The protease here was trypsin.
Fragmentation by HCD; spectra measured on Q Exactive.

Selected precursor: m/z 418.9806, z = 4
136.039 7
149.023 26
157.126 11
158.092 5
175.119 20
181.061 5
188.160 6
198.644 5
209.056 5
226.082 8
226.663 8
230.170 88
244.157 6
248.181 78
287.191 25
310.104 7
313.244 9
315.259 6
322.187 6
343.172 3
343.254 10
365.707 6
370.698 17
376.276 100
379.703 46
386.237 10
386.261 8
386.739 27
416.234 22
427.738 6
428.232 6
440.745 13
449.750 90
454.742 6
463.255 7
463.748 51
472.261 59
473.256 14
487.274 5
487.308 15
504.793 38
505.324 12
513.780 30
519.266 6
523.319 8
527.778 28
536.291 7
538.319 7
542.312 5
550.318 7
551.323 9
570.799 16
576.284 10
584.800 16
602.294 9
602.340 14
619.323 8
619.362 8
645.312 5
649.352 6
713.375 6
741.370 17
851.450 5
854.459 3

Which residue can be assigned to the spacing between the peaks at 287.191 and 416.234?
gap=129.043; residue=glutamate (E); residue mass=129.043

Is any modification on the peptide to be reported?
Yes, a TMT 6/10/11-plex tag on the N-terminus and a TMT 6/10/11-plex tag on K11.

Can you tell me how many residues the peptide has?
Residues: 11.

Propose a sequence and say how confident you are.
- (+229.16)-GEGERPAQNEK(+229.16) | 99%

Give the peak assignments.
cleaved tag (230.170) | y2-H2O²⁺ (244.157) | b1 (287.191) | int. GER (343.172) | b5-H2O²⁺ (370.698) | y1 (376.276) | b5²⁺ (379.703) | b2 (416.234) | b6²⁺ (428.232) | b7-H2O²⁺ (454.742) | b7²⁺ (463.748) | b3 (473.256) | y2-H2O (487.308) | b8-NH3²⁺ (519.266) | b8²⁺ (527.778) | b9-NH3²⁺ (576.284) | b9²⁺ (584.800) | b4 (602.294) | y3-NH3 (602.340) | y3 (619.362) | b5-NH3 (741.370)

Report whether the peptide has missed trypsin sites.
No.

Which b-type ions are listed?
b1, b2, b3, b4, b5, b6, b7, b8 and b9.

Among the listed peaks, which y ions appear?
y1 and y3.